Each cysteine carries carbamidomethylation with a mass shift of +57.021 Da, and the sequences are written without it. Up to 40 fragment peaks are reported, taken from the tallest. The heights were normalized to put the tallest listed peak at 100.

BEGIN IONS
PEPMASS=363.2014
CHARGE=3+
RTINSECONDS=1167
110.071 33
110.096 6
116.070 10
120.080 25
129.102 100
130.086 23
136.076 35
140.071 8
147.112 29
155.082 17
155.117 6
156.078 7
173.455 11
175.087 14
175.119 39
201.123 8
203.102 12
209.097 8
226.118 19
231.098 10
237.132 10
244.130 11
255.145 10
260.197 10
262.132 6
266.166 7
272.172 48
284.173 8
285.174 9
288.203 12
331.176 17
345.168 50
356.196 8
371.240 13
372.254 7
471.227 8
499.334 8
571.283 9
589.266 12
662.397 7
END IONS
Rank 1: [-17.0265]-QADKYKVPR
Confidence: 0.99
Formula: C49H78N14O14 | Precursor mass error: +0.2 ppm | Share of listed intensity explained: 28% | Source protein: Elongation factor G (fusA, Q8R602) | Position in protein: 122-130 | Observed mass: 1086.582 Da
What each peak is: imm(Y) = 136.08; a2+ = 155.08; y1+ = 175.12; y2-NH3+ = 255.15; y2+ = 272.17; y3+ = 371.24; y4+ = 499.33; b5+ = 589.27; y5+ = 662.40

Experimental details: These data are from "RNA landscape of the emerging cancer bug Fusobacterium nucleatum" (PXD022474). This sample is of Fusobacterium nucleatum subsp. nucleatum ATCC 23726 origin. Recorded for this sample: strain: ATCC 23726. Proteins were proteolysed with trypsin. Mass spectrometer: Orbitrap Fusion. Fragmentation method: HCD.